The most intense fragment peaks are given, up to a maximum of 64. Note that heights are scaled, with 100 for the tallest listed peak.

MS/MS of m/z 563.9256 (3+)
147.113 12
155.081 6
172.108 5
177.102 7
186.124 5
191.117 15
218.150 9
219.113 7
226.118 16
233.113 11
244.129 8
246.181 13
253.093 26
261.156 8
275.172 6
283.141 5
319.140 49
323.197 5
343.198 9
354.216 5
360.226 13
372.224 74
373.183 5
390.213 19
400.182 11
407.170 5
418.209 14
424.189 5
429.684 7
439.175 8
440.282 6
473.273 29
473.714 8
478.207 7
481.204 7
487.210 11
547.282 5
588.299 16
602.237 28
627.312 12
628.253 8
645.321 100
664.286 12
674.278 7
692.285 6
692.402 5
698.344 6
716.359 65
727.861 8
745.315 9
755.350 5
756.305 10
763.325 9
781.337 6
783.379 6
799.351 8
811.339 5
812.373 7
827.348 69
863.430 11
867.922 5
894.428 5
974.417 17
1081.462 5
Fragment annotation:
mz,ion
147.11,y1 +K
218.15,y2 +A
275.17,y3 +G
372.22,y4 +P
473.27,y5 +T
588.30,y6 +D
645.32,y7 +G
716.36,y8 +A
863.43,y9 +F
487.21,b3 +YWH
602.24,b4 +D
756.31,b6 +PG
827.35,b7 +A
974.42,b8 +F
354.22,y4-18
627.31,y7-18
698.34,y8-18
755.35,y15-17^2
763.33,b15-18^2
799.35,a7
155.08,int PG
191.12,int AF-28
219.11,int AF
226.12,int PGA
253.09,int HD
407.17,int HDPG
439.18,int WHD
Suggested sequence: YWHDPGAFAGDTPGAK (confidence 99%)
Formula: C78H104N20O23 | Calculated mass: 1688.7583 Da | Matched intensity: 65% | Cleavages seen: 12 of 15 | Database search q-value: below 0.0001 | Protein: General amino-acid permease GAP1 (GAP1, P19145)

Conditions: Species sampled: Saccharomyces cerevisiae. Sample conditions: method: Orbitrap Fusion Lumos, C-terminal FLAG tag dataset. Cleaved with trypsin.